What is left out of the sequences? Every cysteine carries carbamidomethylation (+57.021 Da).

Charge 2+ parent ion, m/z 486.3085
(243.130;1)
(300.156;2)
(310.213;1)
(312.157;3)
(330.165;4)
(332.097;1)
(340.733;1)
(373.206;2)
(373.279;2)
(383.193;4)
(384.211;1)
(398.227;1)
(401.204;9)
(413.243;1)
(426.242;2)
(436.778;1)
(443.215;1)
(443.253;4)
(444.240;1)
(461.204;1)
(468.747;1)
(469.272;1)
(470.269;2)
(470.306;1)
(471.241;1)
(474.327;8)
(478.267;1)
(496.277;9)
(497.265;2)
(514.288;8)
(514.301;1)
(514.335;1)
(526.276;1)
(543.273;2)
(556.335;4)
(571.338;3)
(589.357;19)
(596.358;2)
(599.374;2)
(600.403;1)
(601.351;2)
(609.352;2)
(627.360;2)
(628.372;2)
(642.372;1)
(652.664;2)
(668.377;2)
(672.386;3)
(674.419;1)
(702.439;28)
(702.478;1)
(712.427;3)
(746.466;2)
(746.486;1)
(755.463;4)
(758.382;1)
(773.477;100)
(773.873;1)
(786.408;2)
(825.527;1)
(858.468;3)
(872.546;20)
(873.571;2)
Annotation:
- 373.279: y3
- 474.327: y4
- 589.357: y5
- 702.439: y6
- 773.477: y7
- 872.546: y8
- 436.778: y8++
- 712.427: b7
- 571.338: y5-H2O
- 755.463: y7-H2O
- 300.156: internal AID
- 312.157: internal IDT-H2O
- 330.165: internal IDT
- 401.204: internal AIDT
- 443.253: internal IDTL
Candidates: {"VVAIDTLLK": 0.99}
Modifications: none
Calculated monoisotopic mass: 970.6063 Da
Error: -3.9 ppm
Matched intensity: 69%
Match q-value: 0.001
Neutral mass: 970.602 Da
Termini: one end was not made by the enzyme

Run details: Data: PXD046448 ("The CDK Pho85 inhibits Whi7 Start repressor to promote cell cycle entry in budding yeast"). Sampled organism(s): Saccharomyces cerevisiae. Sample conditions: genotype: wild type. Digest: trypsin.